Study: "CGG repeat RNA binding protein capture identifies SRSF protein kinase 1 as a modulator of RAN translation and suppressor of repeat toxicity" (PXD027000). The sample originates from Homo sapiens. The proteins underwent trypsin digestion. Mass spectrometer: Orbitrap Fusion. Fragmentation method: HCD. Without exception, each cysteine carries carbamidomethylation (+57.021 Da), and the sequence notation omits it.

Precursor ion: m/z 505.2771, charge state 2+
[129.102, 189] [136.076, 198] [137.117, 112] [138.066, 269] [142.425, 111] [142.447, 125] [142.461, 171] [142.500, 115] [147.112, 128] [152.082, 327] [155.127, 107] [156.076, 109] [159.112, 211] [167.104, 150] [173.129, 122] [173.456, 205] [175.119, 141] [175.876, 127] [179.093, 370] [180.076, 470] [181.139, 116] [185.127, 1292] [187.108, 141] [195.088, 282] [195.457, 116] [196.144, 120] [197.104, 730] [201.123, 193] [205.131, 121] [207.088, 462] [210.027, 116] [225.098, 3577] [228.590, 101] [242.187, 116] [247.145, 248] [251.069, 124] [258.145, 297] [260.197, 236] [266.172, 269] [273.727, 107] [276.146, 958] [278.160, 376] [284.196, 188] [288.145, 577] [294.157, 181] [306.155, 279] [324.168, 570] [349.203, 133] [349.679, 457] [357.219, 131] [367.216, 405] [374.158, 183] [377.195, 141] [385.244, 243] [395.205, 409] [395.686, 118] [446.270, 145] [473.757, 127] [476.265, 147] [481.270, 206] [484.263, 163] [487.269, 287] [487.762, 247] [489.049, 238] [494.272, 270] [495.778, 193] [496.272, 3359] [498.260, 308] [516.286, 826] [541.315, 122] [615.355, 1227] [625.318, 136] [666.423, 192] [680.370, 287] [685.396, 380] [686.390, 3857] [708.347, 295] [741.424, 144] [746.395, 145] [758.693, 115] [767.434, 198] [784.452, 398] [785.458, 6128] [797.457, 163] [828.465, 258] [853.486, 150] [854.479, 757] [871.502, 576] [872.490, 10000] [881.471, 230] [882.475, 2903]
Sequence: HSVAVMTVR(+10.01), probability 0.99
Elemental formula: C36[13C]6H74N10[15N]4O12S
Intensity explained: 68%
Bond coverage: 8 of 8
Organism: Homo sapiens
Residues whose order the peaks leave open: none
Fragment ions: 185.127 y(1)+, 284.196 y(2)+, 385.244 y(3)+, 516.286 y(4)+, 615.355 y(5)+, 686.390 y(6)+, 785.458 y(7)+, 872.490 y(8)+, 225.098 b(2)+, 324.168 b(3)+, 395.205 b(4)+, 494.272 b(5)+, 625.318 b(6)+, 854.479 y(8)-H2O+, 207.088 b(2)-H2O+, 306.155 b(3)-H2O+, 377.195 b(4)-H2O+, 476.265 b(5)-H2O+, 708.347 b(7)-H2O+, 197.104 a(2)+, 496.272 parent-H2O++, 159.112 int(SV-CO), 173.129 int(TV-CO), 187.108 int(SV), 201.123 int(TV), 258.145 int(SVA)